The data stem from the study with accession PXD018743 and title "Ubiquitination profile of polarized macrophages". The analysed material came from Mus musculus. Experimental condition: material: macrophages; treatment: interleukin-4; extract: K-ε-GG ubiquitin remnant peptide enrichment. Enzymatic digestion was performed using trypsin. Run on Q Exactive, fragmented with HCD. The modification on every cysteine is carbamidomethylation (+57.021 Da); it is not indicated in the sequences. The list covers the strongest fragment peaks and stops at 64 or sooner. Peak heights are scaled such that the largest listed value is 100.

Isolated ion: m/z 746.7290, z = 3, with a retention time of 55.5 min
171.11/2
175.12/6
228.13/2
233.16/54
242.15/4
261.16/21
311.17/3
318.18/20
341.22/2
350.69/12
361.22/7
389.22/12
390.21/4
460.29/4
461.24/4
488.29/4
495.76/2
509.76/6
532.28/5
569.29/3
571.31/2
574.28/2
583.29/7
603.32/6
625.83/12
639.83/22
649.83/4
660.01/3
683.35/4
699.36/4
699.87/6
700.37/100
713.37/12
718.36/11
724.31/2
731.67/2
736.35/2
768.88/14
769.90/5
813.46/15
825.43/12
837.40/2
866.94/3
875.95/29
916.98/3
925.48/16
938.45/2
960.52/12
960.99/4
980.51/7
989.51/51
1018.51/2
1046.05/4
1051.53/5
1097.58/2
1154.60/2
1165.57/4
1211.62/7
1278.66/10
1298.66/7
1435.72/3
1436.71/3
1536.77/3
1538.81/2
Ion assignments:
y1 +R: 175.12
y3 +SQ: 390.21
y4 +A: 461.24
y5 +A: 532.28
y6 +A: 603.32
y7 +P: 700.37
y7 2+: 350.69
y8 +I: 813.46
y9 +F: 960.52
y10 +H: 1097.58
y11 +G: 1154.60
y12 +G: 1211.62
y13 +S: 1298.66
y13 2+: 649.83
y14 +H: 1435.72
y14 2+: 718.36
y15 +T: 1536.77
y15 2+: 768.88
y16 2+ +L: 825.43
y17 2+ +T: 875.95
y18 2+ +V: 925.48
y19 2+ +A: 960.99
y20 2+ +G: 989.51
y20 3+: 660.01
y21 2+ +L: 1046.05
b2 +FL: 261.16
b3 +G: 318.18
b4 +A: 389.22
b5 +V: 488.29
b13: 1278.66
b13 2+: 639.83
b14 2+ +F: 713.37
b15 +I: 1538.81
b15 2+: 769.90
y7-NH3: 683.35
y11-NH3 2+: 569.29
y17-H2O 2+: 866.94
y18-NH3 2+: 916.98
y20-H2O 2+: 980.51
a2: 233.16
a4: 361.22
a5: 460.29
int. LG: 171.11
int. GAV: 228.13
int. LGA: 242.15
int. PAAA: 311.17
int. LGAV: 341.22
Sequence: FLGAVTLTHSGGHFIPAAASQR (confidence 99%)
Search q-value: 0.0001
Protein's organism: Mus musculus
Measured neutral mass: 2237.165 Da